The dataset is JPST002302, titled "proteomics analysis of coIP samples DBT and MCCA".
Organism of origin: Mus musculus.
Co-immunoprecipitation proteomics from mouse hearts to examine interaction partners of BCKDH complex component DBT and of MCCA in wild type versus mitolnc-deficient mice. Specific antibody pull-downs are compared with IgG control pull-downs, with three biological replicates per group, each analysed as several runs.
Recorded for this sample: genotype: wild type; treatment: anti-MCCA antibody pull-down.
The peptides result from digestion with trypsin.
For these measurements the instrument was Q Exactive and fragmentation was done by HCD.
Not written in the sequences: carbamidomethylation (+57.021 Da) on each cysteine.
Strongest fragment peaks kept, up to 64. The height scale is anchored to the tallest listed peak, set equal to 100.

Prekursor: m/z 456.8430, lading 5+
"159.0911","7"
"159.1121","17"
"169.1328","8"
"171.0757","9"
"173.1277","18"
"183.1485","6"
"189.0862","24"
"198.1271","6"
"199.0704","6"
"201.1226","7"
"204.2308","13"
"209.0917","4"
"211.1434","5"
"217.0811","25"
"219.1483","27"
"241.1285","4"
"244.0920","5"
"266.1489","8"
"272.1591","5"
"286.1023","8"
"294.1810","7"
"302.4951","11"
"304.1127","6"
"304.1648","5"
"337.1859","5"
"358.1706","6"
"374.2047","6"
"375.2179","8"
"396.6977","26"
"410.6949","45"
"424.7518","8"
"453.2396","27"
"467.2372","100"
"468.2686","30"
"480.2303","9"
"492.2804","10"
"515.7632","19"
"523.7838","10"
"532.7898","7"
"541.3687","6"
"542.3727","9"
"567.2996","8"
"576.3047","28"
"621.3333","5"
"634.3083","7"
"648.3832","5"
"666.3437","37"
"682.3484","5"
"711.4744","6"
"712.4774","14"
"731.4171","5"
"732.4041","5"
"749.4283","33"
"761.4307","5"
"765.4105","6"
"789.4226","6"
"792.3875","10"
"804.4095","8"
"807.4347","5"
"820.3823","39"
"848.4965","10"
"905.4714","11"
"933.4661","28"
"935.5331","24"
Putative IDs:
1. DAHRPGWLPVSESVTRPTFK - 99%
PTMs: none
Chemical formula: C103H158N30O29
Mass error: -1.1 ppm
Backbone bonds with an ion: 13 of 19
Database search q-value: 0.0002
From protein: Titin (Ttn, A2ASS6)
Residues: 31662-31681
Organism: Mus musculus
Measured neutral mass: 2279.179 Da
Annotation: 294.1810 (y2), 492.2804 (y4), 648.3832 (y5), 749.4283 (y6), 375.2179 (y6++), 848.4965 (y7), 424.7518 (y7++), 935.5331 (y8), 468.2686 (y8++), 532.7898 (y9++), 576.3047 (y10++), 480.2303 (b4), 634.3083 (b6), 820.3823 (b7), 410.6949 (b7++), 933.4661 (b8), 467.2372 (b8++), 515.7632 (b9++), 731.4171 (y6-H2O), 732.4041 (y6-NH3), 523.7838 (y9-H2O++), 567.2996 (y10-H2O++), 792.3875 (a7), 905.4714 (a8), 453.2396 (prec-H2O^5), 173.1277 (internal VT-CO), 183.1485 (internal LP-CO), 189.0862 (internal SE-CO), 199.0704 (internal SE-H2O), 201.1226 (internal VT), 211.1434 (internal LP), 217.0811 (internal SE), 286.1023 (internal SES-H2O), 304.1127 (internal SES), 159.0911 (immonium W)